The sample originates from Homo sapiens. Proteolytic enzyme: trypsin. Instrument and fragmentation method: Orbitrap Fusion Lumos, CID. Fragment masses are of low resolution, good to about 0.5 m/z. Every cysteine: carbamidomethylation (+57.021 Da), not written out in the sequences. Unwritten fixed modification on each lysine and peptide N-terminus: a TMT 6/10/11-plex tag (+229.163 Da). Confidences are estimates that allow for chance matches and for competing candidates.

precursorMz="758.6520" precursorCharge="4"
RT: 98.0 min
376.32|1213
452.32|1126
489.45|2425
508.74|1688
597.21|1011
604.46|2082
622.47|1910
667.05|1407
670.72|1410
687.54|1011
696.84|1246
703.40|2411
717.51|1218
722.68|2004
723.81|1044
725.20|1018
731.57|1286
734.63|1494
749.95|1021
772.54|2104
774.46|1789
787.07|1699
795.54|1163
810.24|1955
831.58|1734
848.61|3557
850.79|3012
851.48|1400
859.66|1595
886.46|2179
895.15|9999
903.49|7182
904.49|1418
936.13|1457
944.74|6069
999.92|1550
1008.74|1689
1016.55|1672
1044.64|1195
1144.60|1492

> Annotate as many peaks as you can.
376.32 y1; 489.45 y2; 597.21 y13^3; 604.46 y3; 667.05 y9^2 or y15-18^3; 703.40 b4; 717.51 y4; 731.57 y10^2; 774.46 b5; 795.54 y11^2; 831.58 y5; 848.61 b20^3; 850.79 b13^2; 859.66 y12^2; 895.15 y13^2; 903.49 b6; 904.49 b6 M+1; 944.74 y6 or y14^2; 1008.74 y15^2; 1016.55 b7; 1044.64 b16^2; 1144.60 b8

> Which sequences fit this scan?
1) EQSEAELQVAQQENHHLNLDLK (confident, 99%)

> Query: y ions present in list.
y1, y2, y3, y4, y5, y10, y11, y12, y13 and y15.

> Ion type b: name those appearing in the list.
b4, b5, b6, b7, b8, b13, b16 and b20.

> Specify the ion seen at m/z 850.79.
m/z 850.79 is assigned as b13^2, that is, the first 13 residues (EQSEAELQVAQQE), charge 2+.